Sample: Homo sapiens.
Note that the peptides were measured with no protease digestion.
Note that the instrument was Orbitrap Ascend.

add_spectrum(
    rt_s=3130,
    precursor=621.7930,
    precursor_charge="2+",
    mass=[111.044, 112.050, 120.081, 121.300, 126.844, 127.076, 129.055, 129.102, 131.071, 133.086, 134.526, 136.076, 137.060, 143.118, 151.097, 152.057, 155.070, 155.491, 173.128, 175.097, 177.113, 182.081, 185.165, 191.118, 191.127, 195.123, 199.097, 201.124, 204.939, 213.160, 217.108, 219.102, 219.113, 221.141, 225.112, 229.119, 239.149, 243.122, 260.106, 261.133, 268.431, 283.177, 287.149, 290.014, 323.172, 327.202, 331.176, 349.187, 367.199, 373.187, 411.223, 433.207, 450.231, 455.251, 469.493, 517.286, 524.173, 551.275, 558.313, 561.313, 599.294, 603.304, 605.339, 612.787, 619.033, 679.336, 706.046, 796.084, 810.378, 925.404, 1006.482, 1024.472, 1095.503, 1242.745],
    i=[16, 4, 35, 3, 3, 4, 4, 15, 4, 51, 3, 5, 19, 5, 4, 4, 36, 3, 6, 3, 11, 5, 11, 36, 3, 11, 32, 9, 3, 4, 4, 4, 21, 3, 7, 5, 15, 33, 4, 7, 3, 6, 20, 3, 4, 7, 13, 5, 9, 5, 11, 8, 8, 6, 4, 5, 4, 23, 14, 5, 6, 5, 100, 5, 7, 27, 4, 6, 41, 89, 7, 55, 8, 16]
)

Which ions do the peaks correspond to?
349.19 is y3 +SSR; 450.23 is y4 +T; 551.28 is y5 +T; 679.34 is y6 +Q; 810.38 is y7 +M; 925.40 is y8 +D; 1024.47 is y9 +V; 1095.50 is y10 +A; 219.11 is b2 +FA; 433.21 is b4 +VD; 331.18 is y3-H2O; 191.12 is a2; 612.79 is precursor-H2O^2; 120.08 is immonium F

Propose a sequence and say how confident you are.
1. FAVDMQTTSSR (prob. 0.99)

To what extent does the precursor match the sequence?
+0.3 ppm, based on a calculated m/z of 621.7928.

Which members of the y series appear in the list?
y3, y4, y5, y6, y7, y8, y9 and y10.

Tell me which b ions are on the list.
b2 and b4.

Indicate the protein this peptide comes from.
Laminin subunit alpha-3 (LAMA3, Q16787), residues 3012 to 3022.